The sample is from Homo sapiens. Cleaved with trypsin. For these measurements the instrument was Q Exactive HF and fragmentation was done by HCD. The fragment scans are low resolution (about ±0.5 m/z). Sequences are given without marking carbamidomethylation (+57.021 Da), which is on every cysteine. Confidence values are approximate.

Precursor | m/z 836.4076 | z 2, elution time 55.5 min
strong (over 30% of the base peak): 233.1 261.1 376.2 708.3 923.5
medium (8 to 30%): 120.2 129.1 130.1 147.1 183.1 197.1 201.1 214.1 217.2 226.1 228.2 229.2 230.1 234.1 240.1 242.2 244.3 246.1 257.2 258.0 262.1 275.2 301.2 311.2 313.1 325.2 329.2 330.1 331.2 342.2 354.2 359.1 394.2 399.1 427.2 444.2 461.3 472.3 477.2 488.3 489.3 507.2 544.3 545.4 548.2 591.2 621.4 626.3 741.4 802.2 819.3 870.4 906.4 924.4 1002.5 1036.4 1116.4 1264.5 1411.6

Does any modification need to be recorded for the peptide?
No reportable modification.

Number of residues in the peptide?
Its length is 14 residues.

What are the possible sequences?
FIFNNLSQSNMTQK, probability 0.99

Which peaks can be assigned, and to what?
m/z 147.1: y1 +K
m/z 275.2: y2 +Q
m/z 376.2: y3 +T
m/z 507.2: y4 +M
m/z 621.4: y5 +N
m/z 708.3: y6 +S
m/z 923.5: y8 +SQ
m/z 1036.4: y9 +L
m/z 1264.5: y11 +NN
m/z 1411.6: y12 +F
m/z 261.1: b2 +FI
m/z 129.1: y1-H2O
m/z 257.2: y2-H2O
m/z 359.1: y3-NH3
m/z 233.1: a2
m/z 819.3: y7-NH3 or b7-NH3
m/z 924.4: y8 isotope

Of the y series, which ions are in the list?
y1, y2, y3, y4, y5, y6, y8, y9, y11 and y12.

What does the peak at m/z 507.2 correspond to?
m/z 507.2 is y4: the last 4 residues (MTQK), charge 1+.